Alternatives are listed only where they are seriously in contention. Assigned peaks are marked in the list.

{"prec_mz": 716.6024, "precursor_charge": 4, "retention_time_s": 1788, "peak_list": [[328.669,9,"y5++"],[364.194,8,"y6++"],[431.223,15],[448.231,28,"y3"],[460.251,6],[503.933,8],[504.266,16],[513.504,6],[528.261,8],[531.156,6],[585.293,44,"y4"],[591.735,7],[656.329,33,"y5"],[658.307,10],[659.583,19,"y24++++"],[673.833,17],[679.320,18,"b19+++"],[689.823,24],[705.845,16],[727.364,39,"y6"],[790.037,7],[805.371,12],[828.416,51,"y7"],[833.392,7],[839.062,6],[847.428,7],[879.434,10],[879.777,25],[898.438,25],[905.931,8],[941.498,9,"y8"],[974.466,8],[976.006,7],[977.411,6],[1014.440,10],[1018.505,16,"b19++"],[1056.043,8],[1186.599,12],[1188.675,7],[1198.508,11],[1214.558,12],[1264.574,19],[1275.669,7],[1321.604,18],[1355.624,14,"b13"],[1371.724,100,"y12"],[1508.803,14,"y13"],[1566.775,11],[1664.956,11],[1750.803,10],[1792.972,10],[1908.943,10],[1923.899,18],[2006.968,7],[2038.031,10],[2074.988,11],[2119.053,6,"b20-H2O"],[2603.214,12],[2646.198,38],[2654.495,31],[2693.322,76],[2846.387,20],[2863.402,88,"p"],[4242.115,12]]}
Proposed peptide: [Carbamidomethyl]-GNPGSHFC[Carbamidomethyl]GGTLIHPSFVLTAAHC[Carbamidomethyl]LR, probability 0.20; or GNPGSH[Carbamidomethyl]FC[Carbamidomethyl]GGTLIHPSFVLTAAHC[Carbamidomethyl]LR, probability 0.10; or other, probability 0.70
Same sequence; the site is what is uncertain.
Precursor neutral mass: 2862.380 Da

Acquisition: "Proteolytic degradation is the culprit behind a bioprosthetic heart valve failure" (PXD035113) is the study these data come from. Sample source (organism): Homo sapiens. Digestion enzyme: trypsin. Analysis was carried out on maXis.